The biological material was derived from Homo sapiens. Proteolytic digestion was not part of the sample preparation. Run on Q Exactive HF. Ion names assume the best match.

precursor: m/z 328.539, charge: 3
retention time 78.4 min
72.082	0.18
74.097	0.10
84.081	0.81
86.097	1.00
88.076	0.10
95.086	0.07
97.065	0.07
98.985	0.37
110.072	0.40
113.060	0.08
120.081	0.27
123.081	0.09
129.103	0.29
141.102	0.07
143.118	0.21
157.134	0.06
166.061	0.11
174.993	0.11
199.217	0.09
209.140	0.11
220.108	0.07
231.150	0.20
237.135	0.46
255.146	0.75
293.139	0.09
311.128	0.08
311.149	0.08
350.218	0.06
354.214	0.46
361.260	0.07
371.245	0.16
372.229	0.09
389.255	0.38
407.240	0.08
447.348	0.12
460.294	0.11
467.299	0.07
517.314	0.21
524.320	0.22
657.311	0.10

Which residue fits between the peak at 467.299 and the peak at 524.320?
Gap of 57.021 observed, consistent with residue mass 57.021 for glycine (G).

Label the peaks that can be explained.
{"72.082": "V immonium", "84.081": "K-NH3 immonium", "86.097": "L/I immonium", "110.072": "H immonium", "120.081": "F immonium", "237.135": "y2-H2O", "255.146": "y2", "350.218": "int LVH", "354.214": "y3", "361.260": "a3", "371.245": "b3-H2O", "372.229": "b3-NH3", "389.255": "b3", "407.240": "int GLVH", "460.294": "b4", "467.299": "y4", "517.314": "b5", "524.320": "y5"}

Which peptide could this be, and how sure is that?
KLFAGLVHV, very strong